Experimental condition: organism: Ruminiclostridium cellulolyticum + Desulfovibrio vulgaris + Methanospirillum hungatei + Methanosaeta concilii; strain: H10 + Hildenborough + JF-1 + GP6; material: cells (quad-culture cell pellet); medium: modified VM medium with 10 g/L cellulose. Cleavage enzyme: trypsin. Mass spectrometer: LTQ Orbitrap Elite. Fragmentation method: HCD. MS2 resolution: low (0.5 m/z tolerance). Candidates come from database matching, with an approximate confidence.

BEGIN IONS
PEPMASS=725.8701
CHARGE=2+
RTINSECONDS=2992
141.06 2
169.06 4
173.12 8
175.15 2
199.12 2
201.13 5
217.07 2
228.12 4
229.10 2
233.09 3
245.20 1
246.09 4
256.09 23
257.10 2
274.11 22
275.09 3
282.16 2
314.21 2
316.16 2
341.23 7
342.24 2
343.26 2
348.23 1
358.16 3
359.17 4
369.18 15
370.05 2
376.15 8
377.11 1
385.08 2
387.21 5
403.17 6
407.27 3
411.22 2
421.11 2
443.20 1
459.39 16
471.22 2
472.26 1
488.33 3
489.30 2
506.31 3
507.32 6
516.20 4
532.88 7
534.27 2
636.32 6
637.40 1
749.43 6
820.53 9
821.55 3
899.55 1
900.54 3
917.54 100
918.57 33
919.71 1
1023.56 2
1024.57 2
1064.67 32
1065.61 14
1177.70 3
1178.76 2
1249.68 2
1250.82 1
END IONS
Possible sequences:
  DGTIFPAIEFNAR | 0.99
Mods: none
Formula: C66H99N17O20
Error: +0.3 ppm
Bond coverage: 9 of 12
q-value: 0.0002
Assignments: {"175.15": "y1+ +R", "507.32": "y4+ +FNA", "636.32": "y5+ +E", "749.43": "y6+ +I", "820.53": "y7+ +A", "917.54": "y8+ +P", "459.39": "y8++", "1064.67": "y9+ +F", "532.88": "y9++", "1177.70": "y10+ +I", "173.12": "b2+ +DG", "274.11": "b3+ +T", "387.21": "b4+ +I", "228.12": "y2-H2O+", "900.54": "y8-NH3+", "256.09": "b3-H2O+", "369.18": "b4-H2O+", "516.20": "b5-H2O+", "359.17": "a4+", "506.31": "a5+", "370.05": "b4-H2O+ M+1", "637.40": "y5+ M+1", "821.55": "y7+ M+1", "918.57": "y8+ M+1", "1065.61": "y9+ M+1", "1178.76": "y10+ M+1"}